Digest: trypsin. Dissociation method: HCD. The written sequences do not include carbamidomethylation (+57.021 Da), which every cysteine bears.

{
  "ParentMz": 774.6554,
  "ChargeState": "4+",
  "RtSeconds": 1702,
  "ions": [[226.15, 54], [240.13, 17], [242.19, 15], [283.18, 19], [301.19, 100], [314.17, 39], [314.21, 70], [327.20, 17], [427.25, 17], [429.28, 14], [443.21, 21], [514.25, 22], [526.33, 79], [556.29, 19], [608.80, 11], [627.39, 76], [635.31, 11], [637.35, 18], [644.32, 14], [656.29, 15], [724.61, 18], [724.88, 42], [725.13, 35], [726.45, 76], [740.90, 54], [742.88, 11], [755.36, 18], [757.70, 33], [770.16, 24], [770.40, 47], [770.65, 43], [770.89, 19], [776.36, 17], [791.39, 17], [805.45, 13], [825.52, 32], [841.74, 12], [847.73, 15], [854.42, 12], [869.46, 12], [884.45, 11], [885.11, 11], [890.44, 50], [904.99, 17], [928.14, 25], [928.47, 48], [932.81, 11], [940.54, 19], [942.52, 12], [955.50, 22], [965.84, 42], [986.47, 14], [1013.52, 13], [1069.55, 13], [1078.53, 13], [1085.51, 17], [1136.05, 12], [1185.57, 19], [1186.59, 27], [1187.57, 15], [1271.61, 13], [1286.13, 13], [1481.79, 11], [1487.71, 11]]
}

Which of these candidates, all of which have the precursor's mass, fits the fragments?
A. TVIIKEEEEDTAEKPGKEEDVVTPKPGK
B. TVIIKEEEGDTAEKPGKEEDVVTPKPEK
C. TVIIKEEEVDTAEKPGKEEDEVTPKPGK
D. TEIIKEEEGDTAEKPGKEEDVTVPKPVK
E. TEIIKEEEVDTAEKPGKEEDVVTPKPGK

Choice A, TVIIKEEEEDTAEKPGKEEDVVTPKPGK.

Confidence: confident, 99%
Assigned peaks: [(301.19, "y3"), (526.33, "y5"), (627.39, "y6"), (726.45, "y7"), (314.21, "b3"), (226.15, "internal KP"), (740.90, "y14^2+"), (890.44, "y24^3+"), (928.47, "y25^3+ iso1"), (770.40, "precursor-NH3^4+"), (770.65, "precursor-NH3^4+ iso1"), (965.84, "y26^3+"), (314.17, "internal DVV"), (757.70, "b20^3+"), (825.52, "y8"), (1186.59, "b10"), (928.14, "y25^3+"), (770.16, "precursor-H2O^4+"), (955.50, "y18^2+"), (443.21, "internal EDVV"), (283.18, "y3-H2O"), (1185.57, "b21^2+"), (940.54, "y9"), (637.35, "y18^3+"), (904.99, "y17^2+"), (327.20, "internal TPK"), (656.29, "internal PGKEED"), (847.73, "y23^3+"), (242.19, "internal IK"), (644.32, "b11^2+"), (429.28, "y4"), (1078.53, "b19^2+"), (869.46, "y16^2+"), (942.52, "b8"), (1136.05, "b20^2+"), (1487.71, "b13"), (635.31, "b11-H2O^2+")]